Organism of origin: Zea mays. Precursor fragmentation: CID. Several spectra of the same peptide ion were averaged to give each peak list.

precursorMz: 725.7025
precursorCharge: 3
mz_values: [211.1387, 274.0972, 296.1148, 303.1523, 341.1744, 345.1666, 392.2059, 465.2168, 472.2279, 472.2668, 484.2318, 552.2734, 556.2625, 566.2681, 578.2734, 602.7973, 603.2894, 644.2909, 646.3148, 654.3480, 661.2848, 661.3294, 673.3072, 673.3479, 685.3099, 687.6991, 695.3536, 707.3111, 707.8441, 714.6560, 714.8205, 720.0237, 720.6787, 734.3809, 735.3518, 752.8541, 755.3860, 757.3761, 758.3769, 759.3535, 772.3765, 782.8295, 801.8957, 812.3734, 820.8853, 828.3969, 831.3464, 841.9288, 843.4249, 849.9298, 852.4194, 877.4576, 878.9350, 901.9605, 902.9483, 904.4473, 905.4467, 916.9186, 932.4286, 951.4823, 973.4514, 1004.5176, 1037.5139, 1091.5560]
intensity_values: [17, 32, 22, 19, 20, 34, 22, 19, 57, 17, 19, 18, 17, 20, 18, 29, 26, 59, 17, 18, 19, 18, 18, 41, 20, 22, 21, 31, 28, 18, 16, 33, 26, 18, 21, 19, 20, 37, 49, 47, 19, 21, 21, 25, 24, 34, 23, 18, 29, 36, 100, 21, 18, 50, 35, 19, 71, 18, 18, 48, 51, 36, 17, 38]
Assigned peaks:
392.2059 → y4
644.2909 → y6
757.3761 → y7
904.4473 → y8
602.7973 → y11 2+
801.8957 → y15 2+
852.4194 → y16 2+
901.9605 → y17 2+
951.4823 → y18 2+
1037.5139 → y20 2+
274.0972 → b3
472.2279 → b5
843.4249 → y16-H2O 2+
654.3480 → b7-H2O
720.0237 → precursor-NH3 3+
603.2894 → y11 2+ 13C
Candidate sequences:
1) TGDVVTVDLANSVFIN[+0.9840]HTSGK [0.99]
Elemental formula: C94H151N25O34
Calculated mass: 2174.0855 Da
Intensity explained: 33%
Backbone bonds with an ion: 10 of 20
Residues whose order the peaks leave open: G2-D3, V7-A10, N11-V13, N16-H17, T18-K21